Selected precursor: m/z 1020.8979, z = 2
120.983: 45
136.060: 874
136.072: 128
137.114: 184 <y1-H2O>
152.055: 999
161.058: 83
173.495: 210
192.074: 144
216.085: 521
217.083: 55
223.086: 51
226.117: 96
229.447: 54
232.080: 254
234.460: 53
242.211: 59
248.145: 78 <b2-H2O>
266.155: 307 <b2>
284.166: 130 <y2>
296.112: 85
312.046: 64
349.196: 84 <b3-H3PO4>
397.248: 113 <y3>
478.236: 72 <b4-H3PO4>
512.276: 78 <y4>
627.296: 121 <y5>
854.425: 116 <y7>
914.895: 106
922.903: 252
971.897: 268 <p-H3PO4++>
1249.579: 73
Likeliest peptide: K[Label:13C(6)15N(2)]ET[Phospho]ES[Phospho]EAEDNLDDLEK[Label:13C(6)15N(2)]
Confidence: near certain
Mods: a heavy SILAC label on K1, phosphorylation on T3, phosphorylation on S5 and a heavy SILAC label on K16; Molecular formula: C63[13C]12H123N15[15N]4O42P2; Monoisotopic mass: 2039.7832 Da; Precursor mass error: -1.0 ppm; Matched intensity: 27%; Cleavages seen: 6 of 15; From protein: Serine/arginine repetitive matrix protein 1 (SRRM1, Q8IYB3); Precursor neutral mass: 2039.781 Da; Residues the ladder does not order: K1-E2, T3-D9, N10-L11, E15-K16

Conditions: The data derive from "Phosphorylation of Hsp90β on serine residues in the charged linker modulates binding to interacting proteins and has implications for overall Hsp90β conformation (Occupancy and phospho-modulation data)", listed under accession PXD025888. The material is from Homo sapiens. Measured on Orbitrap Fusion.